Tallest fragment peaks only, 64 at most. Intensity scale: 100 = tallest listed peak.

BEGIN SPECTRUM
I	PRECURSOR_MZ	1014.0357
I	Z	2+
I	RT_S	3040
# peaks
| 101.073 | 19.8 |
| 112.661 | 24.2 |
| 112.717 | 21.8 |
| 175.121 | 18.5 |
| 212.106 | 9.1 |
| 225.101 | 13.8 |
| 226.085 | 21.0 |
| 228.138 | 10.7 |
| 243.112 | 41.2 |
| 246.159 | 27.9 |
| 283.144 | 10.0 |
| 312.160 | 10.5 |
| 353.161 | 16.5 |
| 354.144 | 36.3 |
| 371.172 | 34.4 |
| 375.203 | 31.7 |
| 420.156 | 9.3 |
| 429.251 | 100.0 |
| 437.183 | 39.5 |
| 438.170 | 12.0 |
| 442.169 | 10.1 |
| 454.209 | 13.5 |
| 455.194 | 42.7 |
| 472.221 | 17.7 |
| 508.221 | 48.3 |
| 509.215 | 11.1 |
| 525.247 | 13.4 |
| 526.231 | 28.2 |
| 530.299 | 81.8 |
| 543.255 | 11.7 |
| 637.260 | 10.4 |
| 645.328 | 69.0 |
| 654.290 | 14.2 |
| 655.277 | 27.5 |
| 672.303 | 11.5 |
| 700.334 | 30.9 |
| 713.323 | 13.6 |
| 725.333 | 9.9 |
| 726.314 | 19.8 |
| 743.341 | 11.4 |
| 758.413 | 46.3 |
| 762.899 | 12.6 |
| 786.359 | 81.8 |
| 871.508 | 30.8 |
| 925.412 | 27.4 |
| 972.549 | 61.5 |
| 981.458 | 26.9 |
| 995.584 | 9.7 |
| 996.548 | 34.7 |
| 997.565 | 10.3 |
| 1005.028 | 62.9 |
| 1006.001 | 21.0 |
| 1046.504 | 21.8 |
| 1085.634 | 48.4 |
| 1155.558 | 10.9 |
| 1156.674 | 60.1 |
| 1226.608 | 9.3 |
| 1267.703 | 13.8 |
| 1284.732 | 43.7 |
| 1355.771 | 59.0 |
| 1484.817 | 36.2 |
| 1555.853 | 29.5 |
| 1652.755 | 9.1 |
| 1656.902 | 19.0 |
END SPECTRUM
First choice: QNQTAEAQALTLIDTPNAK, 99%
Modified residues: none; Molecular formula: C85H143N25O32; Error: +11.7 ppm; Backbone bonds with an ion: 13 of 18; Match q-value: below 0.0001; Protein: Proline--tRNA ligase (proS, A0ABN1PZN9); Taxon: Leuconostoc gasicomitatum; Observed mass: 2026.057 Da; Order not fixed by the main ion series: Q1-N2, T11-L12, P16-K19
Fragment matches:
101.07,a1
212.11,internal PN
225.10,b2-H2O
226.09,b2-NH3
243.11,b2
283.14,internal PNA
353.16,b3-H2O
354.14,b3-NH3
371.17,b3
429.25,y4
454.21,b4-H2O
455.19,b4-NH3
472.22,b4
525.25,b5-H2O
526.23,b5-NH3
530.30,y5
543.26,b5
645.33,y6
654.29,b6-H2O
655.28,b6-NH3
672.30,b6
725.33,b7-H2O
726.31,b7-NH3
743.34,b7
758.41,y7
925.41,b9-NH3
972.55,y9
1005.03,prec-H2O++
1085.63,y10
1156.67,y11
1267.70,y12-NH3
1284.73,y12
1355.77,y13
1484.82,y14
1555.85,y15
1656.90,y16

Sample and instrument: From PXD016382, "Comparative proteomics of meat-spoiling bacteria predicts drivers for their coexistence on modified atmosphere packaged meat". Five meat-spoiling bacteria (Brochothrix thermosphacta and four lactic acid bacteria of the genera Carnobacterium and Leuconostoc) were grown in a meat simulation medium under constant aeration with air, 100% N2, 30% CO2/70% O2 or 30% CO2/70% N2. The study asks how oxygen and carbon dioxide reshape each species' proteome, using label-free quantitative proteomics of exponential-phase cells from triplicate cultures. Recorded for this sample: material: bacterial cells; medium: meat simulation medium; time: exponential growth phase. Cleaved with trypsin. Spectra from Q Exactive HF-X, fragmentation method HCD.